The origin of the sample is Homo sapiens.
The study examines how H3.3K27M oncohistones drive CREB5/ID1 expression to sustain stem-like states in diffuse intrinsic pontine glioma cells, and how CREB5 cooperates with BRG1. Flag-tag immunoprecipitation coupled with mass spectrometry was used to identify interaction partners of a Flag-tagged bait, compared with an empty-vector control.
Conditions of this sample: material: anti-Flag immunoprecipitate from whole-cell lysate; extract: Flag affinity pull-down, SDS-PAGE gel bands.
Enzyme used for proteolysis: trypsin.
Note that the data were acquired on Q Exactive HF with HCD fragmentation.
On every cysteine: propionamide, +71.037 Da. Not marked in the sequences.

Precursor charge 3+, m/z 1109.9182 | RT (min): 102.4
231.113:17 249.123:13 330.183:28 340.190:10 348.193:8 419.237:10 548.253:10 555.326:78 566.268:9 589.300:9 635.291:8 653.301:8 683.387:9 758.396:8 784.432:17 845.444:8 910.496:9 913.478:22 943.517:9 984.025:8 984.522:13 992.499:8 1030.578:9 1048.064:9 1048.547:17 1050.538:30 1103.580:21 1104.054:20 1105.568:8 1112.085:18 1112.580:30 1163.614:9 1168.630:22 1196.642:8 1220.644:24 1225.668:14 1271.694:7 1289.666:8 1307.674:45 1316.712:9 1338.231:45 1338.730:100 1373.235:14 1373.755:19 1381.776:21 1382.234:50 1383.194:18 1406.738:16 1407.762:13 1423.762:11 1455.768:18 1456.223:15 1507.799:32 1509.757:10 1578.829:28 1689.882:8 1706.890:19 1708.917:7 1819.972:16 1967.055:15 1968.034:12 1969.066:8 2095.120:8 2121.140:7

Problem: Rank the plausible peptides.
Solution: FTVAM[Oxidation]SPELIQQFLQATVSGLHETQPPSVR (confidence 0.90)

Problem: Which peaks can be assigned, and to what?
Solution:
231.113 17 b2-H2O
249.123 13 b2
330.183 28 b3-H2O
340.190 10 int. PEL
348.193 8 b3
419.237 10 none
548.253 10 b5-H2O
555.326 78 y5
566.268 9 b5
589.300 9 b6-CH4SO
635.291 8 b6-H2O
653.301 8 b6
683.387 9 y6
758.396 8 none
784.432 17 y7
845.444 8 y16-NH3++
910.496 9 y17++
913.478 22 y8
943.517 9 none
984.025 8 y18++
984.522 13 y18++ 13C
992.499 8 none
1030.578 9 none
1048.064 9 y19++
1048.547 17 none
1050.538 30 y9
1103.580 21 y20-NH3++
1104.054 20 none
1105.568 8 b10
1112.085 18 y20++
1112.580 30 y20++ 13C
1163.614 9 y10
1168.630 22 y21++
1196.642 8 none
1220.644 24 y11
1225.668 14 none
1271.694 7 none
1289.666 8 none
1307.674 45 y12
1316.712 9 none
1338.231 45 y24++
1338.730 100 y24++ 13C
1373.235 14 y25-NH3++
1373.755 19 none
1381.776 21 none
1382.234 50 none
1383.194 18 none
1406.738 16 y13
1407.762 13 none
1423.762 11 none
1455.768 18 none
1456.223 15 none
1507.799 32 y14
1509.757 10 none
1578.829 28 y15
1689.882 8 y16-NH3
1706.890 19 y16
1708.917 7 none
1819.972 16 y17
1967.055 15 y18
1968.034 12 none
1969.066 8 none
2095.120 8 y19
2121.140 7 none

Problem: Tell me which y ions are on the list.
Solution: y5, y6, y7, y8, y9, y10, y11, y12, y13, y14, y15, y16, y17, y18, y19, y20, y21 and y24.